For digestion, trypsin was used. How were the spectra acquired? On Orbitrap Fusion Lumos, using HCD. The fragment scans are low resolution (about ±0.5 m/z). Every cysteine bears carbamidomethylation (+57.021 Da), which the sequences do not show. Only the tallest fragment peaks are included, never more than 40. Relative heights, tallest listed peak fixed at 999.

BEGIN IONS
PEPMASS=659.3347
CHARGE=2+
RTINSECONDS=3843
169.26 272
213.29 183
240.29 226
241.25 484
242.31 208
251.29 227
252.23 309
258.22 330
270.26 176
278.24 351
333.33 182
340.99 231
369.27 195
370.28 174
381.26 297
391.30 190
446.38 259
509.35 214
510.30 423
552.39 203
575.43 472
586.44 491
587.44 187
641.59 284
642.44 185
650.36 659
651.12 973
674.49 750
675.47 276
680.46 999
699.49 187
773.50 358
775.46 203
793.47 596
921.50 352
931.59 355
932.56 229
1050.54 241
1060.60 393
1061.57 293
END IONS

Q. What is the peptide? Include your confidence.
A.
1. QEEGTVVELTGR	0.99

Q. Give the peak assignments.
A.
| m/z | ion |
|---|---|
| 674.49 | y6+ |
| 650.36 | prec-H2O++ |
| 241.25 | b2-NH3+ |
| 575.43 | y5+ |
| 1060.60 | y10+ |
| 773.50 | y7+ |
| 931.59 | y9+ |
| 258.22 | b2+ |
| 1061.57 | y10+ 13C |
| 675.47 | y6+ 13C |
| 446.38 | y4+ |
| 932.56 | y9+ 13C |
| 240.29 | b2-H2O+ |
| 369.27 | b3-H2O+ |
| 333.33 | y3+ |

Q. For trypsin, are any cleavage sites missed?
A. None were missed.

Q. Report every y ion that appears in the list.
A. y3, y4, y5, y6, y7, y9 and y10.